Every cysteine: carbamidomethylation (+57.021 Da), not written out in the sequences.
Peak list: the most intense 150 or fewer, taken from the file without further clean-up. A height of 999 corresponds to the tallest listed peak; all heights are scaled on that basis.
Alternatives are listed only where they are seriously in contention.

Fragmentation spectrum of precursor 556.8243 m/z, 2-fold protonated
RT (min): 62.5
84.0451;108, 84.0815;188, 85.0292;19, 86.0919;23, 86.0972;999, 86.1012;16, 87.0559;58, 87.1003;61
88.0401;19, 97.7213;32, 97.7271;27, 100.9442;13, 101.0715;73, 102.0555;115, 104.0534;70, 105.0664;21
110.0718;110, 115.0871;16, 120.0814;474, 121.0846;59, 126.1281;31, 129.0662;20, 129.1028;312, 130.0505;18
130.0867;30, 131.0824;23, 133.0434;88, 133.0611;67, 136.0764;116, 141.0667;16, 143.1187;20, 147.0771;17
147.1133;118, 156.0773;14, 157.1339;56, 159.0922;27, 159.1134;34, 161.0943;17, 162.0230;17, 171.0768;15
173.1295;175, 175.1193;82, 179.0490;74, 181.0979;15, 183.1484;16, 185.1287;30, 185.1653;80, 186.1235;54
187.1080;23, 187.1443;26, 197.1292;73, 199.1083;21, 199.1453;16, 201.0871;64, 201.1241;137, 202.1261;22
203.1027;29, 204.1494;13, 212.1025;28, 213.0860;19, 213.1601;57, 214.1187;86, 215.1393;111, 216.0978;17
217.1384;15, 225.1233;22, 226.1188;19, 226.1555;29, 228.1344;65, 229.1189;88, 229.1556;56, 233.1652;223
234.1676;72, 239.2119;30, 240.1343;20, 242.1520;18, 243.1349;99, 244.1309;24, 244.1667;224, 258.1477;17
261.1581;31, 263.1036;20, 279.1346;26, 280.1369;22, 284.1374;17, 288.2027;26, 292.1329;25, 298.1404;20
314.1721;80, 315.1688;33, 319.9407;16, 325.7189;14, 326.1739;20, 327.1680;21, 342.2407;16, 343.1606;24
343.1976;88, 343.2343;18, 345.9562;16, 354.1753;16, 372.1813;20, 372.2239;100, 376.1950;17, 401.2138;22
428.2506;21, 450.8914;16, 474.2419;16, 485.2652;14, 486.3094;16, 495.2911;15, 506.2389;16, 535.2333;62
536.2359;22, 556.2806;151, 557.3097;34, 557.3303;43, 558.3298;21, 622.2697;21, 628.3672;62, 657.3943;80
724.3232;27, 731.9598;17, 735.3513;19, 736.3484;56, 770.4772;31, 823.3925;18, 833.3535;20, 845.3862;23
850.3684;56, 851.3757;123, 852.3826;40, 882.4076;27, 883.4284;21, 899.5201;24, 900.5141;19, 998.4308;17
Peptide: GGVEIVQSVPK
How sure: secure, 98%
Calculated monoisotopic mass: 1111.6237 Da | Bonds covered: 6 of 10 | From protein: Luciferin 4-monooxygenase (NEMVEDRAFT_v1g234286, A7RP51) | Measured neutral mass: 1111.634 Da | Residues whose order the peaks leave open: G1-V3, V6-S8
Peak annotations:
84.05 → E-H2O immonium
84.08 → K-NH3 immonium
86.10 → L/I immonium
87.06 → a2
87.10 → L/I immonium iso1
101.07 → Q immonium
102.06 → E immonium
129.10 → y1-H2O
130.09 → y1-NH3
147.11 → y1
186.12 → a3
214.12 → b3
226.16 → y2-H2O
244.17 → y2
315.17 → a4
343.16 → b4
343.23 → y3
428.25 → internal IVQS
657.39 → y6
770.48 → y7
899.52 → y8

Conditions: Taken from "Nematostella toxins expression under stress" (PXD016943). Organism(s): Nematostella vectensis. Sample details: material: whole polyps (3 females pooled); strain: North Carolina population; treatment: control (20 °C, normal conditions). Proteins were digested with trypsin. The measurements used Q Exactive as the mass spectrometer and HCD for fragmentation.